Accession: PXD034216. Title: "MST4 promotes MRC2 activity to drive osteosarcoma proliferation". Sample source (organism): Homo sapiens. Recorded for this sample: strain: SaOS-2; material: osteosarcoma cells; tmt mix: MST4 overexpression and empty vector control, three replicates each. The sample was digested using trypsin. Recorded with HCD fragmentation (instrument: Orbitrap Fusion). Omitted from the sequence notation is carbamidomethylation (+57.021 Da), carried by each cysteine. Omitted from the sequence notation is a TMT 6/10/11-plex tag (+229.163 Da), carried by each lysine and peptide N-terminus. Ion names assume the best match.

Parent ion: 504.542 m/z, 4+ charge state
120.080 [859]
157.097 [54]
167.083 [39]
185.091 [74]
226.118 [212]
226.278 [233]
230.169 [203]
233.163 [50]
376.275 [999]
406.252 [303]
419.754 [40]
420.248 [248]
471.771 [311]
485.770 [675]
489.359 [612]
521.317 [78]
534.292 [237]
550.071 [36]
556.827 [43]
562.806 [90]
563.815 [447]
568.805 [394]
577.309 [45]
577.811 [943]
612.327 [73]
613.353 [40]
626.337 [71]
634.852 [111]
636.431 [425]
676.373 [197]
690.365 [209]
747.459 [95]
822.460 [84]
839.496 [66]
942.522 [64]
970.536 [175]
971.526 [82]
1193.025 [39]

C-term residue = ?
K (lysine).

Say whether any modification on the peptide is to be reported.
Negative.

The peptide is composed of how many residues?
A total of 13 residues.

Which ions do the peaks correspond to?
376.275,y1 +K
489.359,y2 +I
636.431,y3 +F
839.496,b5
420.248,b5 2+
970.536,b6 +M
485.770,b6 2+
534.292,b7 2+ +P
577.811,b8 2+ +S
626.337,b9 2+ +P
690.365,b10 2+ +Q
747.459,y4-NH3
612.327,b3-NH3
822.460,b5-NH3
568.805,b8-H2O 2+
157.097,internal-PS-CO
167.083,internal-PS-H2O
185.091,internal-PS
226.118,internal-PQ
120.080,Imm-F
230.169,intact tag

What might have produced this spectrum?
NREPLMPSPQFIK
ID confidence: 99%

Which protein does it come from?
Mitochondrial import receptor subunit TOM70 (TOMM70, O94826), residues 246 to 258.

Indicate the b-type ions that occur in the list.
b5, b6, b7, b8, b9 and b10.

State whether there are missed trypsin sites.
Number missed: 1, directly after R2.

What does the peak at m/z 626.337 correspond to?
The annotation at m/z 626.337 is b9 2+, which stands for the first 9 residues (NREPLMPSP), charge 2+.